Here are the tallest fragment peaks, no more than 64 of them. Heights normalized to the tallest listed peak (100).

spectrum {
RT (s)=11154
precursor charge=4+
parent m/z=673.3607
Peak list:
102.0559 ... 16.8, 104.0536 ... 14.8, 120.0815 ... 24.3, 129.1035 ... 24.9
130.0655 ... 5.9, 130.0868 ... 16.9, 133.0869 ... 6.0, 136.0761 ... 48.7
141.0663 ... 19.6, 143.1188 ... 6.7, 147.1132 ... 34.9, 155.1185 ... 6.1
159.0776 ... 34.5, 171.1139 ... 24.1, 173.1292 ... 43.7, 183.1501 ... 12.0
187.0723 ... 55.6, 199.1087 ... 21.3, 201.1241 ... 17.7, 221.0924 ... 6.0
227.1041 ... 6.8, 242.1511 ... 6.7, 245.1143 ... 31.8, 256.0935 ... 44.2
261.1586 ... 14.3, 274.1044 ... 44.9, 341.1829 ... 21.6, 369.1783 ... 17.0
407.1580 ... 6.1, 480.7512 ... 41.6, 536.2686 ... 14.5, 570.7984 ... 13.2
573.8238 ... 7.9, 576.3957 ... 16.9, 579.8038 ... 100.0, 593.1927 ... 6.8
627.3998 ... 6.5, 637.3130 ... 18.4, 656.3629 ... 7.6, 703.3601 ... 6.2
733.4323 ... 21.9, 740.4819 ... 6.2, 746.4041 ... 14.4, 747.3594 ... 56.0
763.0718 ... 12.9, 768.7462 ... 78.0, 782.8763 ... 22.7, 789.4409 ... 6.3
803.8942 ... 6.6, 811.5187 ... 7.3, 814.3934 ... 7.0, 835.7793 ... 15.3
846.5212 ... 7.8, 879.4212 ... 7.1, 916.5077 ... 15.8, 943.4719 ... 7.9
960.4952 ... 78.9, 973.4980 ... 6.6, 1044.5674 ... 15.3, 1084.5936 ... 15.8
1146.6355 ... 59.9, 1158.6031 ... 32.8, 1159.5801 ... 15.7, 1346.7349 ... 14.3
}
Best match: GESIPIRLFLAGYDPTPTMRDVNK
Confidence in the match: 90%
PTMs: none
Bond coverage: 10 of 23
Protein: Vacuolar protein sorting-associated protein 26A (VPS26A, O75436)
Residues whose order the peaks leave open: G1-E2, P5-L10, G12-Y13, P15-T16, P17-V22
What each peak is: {"147.1132": "y1", "261.1586": "y2", "960.4952": "y8", "480.7512": "y8^2", "1158.6031": "y10", "579.8038": "y10^2", "637.3130": "y11^2", "747.3594": "y13^2", "782.8763": "y14^2", "768.7462": "y20^3", "187.0723": "b2", "274.1044": "b3", "129.1035": "y1-18", "130.0868": "y1-17", "943.4719": "y8-17", "570.7984": "y10-18^2", "256.0935": "b3-18", "369.1783": "b4-18", "159.0776": "a2", "171.1139": "internal PT-28", "173.1292": "internal SI-28", "199.1087": "internal PT", "201.1241": "internal SI", "221.0924": "internal GY", "242.1511": "internal LAG", "407.1580": "internal AGYD", "627.3998": "internal PIRLF", "740.4819": "internal PIRLFL", "102.0559": "E immonium", "104.0536": "M immonium", "120.0815": "F immonium", "136.0761": "Y immonium"}

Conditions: Source species: Homo sapiens. Experimental condition: method: Q Exactive, LC-MS/MS. Cleaved with trypsin. Frag. method: HCD.